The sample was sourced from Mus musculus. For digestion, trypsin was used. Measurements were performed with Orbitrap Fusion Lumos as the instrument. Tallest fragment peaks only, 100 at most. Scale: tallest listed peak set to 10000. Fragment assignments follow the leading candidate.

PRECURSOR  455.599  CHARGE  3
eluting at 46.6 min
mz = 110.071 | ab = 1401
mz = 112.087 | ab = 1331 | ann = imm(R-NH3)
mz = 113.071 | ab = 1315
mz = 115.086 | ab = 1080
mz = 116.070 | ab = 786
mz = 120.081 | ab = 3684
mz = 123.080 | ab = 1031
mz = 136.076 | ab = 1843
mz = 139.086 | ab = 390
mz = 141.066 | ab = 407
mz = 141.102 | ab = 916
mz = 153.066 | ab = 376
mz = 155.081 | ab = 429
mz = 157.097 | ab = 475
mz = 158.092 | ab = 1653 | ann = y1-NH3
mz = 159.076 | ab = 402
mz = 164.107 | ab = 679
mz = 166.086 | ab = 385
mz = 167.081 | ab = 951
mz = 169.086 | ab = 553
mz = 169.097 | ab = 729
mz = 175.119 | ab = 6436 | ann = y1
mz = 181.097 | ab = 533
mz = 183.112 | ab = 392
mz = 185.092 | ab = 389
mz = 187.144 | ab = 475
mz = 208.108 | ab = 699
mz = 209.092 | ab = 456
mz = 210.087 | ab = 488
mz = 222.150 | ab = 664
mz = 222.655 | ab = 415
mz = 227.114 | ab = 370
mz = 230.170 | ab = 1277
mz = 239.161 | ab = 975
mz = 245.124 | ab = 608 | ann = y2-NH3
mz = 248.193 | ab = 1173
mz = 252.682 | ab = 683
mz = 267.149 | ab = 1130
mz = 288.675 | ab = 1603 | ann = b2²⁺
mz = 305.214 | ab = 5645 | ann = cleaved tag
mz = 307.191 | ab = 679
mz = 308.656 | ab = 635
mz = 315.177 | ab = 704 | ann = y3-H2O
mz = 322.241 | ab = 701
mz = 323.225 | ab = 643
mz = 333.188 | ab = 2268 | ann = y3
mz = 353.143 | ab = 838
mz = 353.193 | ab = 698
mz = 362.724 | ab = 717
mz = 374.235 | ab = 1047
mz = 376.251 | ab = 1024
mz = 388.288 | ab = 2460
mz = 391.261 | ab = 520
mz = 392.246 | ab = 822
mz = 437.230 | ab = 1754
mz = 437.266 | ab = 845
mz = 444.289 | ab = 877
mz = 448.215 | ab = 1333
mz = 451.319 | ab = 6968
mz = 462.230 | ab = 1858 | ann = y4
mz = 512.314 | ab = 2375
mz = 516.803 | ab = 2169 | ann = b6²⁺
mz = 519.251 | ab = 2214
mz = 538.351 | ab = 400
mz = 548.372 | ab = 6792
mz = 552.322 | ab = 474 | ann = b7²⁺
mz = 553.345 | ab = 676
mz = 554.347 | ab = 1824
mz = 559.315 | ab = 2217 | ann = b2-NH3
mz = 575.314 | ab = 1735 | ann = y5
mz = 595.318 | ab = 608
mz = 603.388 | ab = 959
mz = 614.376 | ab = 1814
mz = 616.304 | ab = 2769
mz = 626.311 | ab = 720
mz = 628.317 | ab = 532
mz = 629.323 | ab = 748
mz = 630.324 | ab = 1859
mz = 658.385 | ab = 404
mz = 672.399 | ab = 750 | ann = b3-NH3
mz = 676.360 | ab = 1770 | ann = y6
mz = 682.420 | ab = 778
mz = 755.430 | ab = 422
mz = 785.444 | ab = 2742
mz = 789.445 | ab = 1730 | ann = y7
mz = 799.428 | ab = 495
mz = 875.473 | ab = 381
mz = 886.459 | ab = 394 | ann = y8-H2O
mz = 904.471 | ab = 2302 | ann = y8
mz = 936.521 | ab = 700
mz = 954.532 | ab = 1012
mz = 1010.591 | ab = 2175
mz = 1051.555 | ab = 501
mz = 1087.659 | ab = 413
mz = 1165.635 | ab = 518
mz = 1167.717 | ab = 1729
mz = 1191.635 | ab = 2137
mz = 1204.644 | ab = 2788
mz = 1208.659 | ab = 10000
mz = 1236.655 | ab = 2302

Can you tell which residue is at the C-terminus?
That is arginine (R).

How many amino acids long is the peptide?
Its length is 9 residues.

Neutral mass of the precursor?
(m/z − 1.00728) × 3 = 1363.775 Da.

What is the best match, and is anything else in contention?
* (tmtpro)-RDITLEASR - 99%

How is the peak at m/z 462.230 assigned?
m/z 462.230 is due to y4, that is, the last 4 residues (EASR), charge 1+.

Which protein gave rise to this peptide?
Serine/threonine-protein phosphatase 2A 55 kDa regulatory subunit B alpha isoform (Ppp2r2a, Q6P1F6), residues 375 to 383.